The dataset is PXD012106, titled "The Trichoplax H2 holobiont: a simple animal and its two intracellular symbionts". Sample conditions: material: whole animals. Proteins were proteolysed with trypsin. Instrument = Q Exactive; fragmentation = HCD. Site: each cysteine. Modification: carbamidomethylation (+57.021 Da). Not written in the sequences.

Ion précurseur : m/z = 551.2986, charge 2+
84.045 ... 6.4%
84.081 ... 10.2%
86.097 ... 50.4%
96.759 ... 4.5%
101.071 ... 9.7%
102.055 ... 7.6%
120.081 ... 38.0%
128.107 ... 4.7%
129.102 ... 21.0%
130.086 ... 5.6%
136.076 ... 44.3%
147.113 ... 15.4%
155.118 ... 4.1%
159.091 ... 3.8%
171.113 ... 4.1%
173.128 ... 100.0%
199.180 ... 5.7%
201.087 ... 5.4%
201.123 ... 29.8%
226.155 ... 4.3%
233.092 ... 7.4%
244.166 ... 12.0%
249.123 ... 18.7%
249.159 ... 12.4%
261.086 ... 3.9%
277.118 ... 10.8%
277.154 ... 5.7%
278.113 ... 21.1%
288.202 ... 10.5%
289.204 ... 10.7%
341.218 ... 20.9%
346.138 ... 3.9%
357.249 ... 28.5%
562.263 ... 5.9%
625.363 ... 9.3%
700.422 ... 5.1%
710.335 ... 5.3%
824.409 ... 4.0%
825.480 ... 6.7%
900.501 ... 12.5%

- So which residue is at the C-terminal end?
  Lysine [K].

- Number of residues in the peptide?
  The peptide has 10 residues.

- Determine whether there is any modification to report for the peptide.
  No modifications to list.

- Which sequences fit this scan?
  #1 FESIGVQPPK: 0.99

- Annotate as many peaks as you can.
  147.113 [y1 +K] | 244.166 [y2 +P] | 341.218 [y3 +P] | 625.363 [y6 +GVQ] | 825.480 [y8 +SI] | 277.118 [b2 +FE] | 129.102 [y1-H2O] | 130.086 [y1-NH3] | 226.155 [y2-H2O] | 346.138 [b3-H2O] | 249.123 [a2] | 84.045 [E-H2O immonium] | 84.081 [K-NH3 immonium] | 86.097 [L/I immonium] | 101.071 [Q immonium] | 102.055 [E immonium] | 120.081 [F immonium]

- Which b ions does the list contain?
  b2.

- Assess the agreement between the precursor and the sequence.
  Theoretical m/z = 551.3006, thus error = -3.6 ppm.

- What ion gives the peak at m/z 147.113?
  m/z 147.113 = y1; the last residue (K), charge 1+.

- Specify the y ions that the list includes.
  y1, y2, y3, y6 and y8.